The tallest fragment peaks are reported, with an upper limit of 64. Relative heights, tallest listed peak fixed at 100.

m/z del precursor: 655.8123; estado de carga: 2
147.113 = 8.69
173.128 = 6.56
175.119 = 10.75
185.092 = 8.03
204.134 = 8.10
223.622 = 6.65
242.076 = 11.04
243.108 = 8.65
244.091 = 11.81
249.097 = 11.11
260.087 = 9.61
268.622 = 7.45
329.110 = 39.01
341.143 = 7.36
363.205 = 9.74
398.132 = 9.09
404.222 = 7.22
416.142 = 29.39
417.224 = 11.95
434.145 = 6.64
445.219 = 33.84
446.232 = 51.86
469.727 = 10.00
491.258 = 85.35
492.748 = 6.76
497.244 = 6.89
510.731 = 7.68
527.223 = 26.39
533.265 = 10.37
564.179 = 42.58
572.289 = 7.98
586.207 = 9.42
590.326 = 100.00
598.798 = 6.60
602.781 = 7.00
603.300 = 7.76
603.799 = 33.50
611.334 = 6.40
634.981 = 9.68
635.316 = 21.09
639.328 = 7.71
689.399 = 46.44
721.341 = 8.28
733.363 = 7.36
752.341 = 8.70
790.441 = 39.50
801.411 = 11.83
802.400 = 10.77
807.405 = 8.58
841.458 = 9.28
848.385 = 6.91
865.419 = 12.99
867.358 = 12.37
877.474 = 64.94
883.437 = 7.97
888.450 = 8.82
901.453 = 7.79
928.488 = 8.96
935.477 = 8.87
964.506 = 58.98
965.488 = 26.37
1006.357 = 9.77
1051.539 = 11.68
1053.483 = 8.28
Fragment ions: 175.119 = y_1, 404.222 = y_3, 491.258 = y_4, 590.326 = y_5, 689.399 = y_6, 790.441 = y_7, 877.474 = y_8, 964.506 = y_9, 1051.539 = y_10, 260.087 = b_2, 242.076 = b_2-H2O, 329.110 = b_3-H2O, 416.142 = b_4-H2O
Assignment: (+43.01)-DTSSSTVVSTQR
Est. probability: 99%
Alternatives: none
Modified residues: carbamylation on the N-terminus
Calculated monoisotopic mass: 1309.6110 Da
Precursor error: -0.7 ppm
Observed mass: 1309.610 Da

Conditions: In terms of species, the sample is from Homo sapiens. Recorded for this sample: strain: NB4; material: cells; medium: RPMI-1640; method: label-free nanoLC-MS/MS, Q Exactive, Top10 HCD. Protease for the digest: trypsin. Fragmentation by HCD.